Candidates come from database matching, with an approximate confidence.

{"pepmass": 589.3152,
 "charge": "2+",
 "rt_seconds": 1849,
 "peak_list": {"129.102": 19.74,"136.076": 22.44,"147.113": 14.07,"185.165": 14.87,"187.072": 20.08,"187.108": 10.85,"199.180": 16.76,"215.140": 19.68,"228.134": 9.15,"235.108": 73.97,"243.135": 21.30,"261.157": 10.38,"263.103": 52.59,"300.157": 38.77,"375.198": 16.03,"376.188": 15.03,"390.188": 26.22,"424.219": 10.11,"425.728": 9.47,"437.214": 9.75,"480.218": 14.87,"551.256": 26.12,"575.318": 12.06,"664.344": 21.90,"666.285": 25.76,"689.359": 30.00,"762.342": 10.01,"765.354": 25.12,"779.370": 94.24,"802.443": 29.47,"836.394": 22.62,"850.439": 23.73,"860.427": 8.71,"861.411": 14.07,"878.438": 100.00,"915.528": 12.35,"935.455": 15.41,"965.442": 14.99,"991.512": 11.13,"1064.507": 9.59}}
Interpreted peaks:
a2: 235.108
b2: 263.103
y6: 689.359
y7: 802.443
y1-H2O: 129.102
y3: 375.198
b3: 376.188
y1: 147.113
y8: 915.528
y5: 575.318
y2: 261.157
Assignment: DFLLNSINNK
Chance of being right: 0.99
Alternatives: n/a
Modifications: none; Formula: C52H84N14O17; Theoretical neutral mass: 1176.6139 Da; Mass error: +1.7 ppm; Intensity explained: 30%; Bonds covered: 7 of 9; Measured neutral mass: 1176.616 Da

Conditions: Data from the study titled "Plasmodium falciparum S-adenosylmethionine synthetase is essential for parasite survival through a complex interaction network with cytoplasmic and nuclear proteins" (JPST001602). Sample conditions: organism: Plasmodium falciparum; strain: NF54; extract: streptavidin pull-down of biotinylated proteins; method: nanoLC-MS/MS Orbitrap Exploris 480 DDA positive mode. The sample was digested using trypsin. MS2 fragmentation method: HCD.